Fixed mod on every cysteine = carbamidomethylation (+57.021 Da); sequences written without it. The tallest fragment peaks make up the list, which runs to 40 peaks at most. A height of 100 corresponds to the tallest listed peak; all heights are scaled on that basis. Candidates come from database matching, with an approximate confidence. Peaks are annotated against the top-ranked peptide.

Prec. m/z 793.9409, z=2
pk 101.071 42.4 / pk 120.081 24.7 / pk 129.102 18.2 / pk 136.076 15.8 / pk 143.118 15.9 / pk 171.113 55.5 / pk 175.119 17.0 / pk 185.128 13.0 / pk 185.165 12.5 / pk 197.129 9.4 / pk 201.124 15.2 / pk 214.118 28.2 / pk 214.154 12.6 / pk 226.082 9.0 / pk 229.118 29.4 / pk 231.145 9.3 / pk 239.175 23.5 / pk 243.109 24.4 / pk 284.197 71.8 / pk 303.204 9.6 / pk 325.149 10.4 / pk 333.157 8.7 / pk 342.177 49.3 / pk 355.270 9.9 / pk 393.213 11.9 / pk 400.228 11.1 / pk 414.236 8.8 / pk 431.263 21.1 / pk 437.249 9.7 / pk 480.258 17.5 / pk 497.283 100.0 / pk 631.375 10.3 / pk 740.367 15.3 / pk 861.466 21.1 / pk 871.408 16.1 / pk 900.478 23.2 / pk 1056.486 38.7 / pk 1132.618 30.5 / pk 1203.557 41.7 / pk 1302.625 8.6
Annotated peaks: nothing assigned
Putative peptide: unidentified

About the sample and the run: Biological source: Neurospora crassa. The sample: strain: FGSC 2489; genotype: wild type; medium: Vogel's salts, pre-grown on 2% sucrose; treatment: glucomannodextrins; dose: 2 mM; time: 2 minute. The digest was prepared with trypsin. MS/MS acquired on Q Exactive.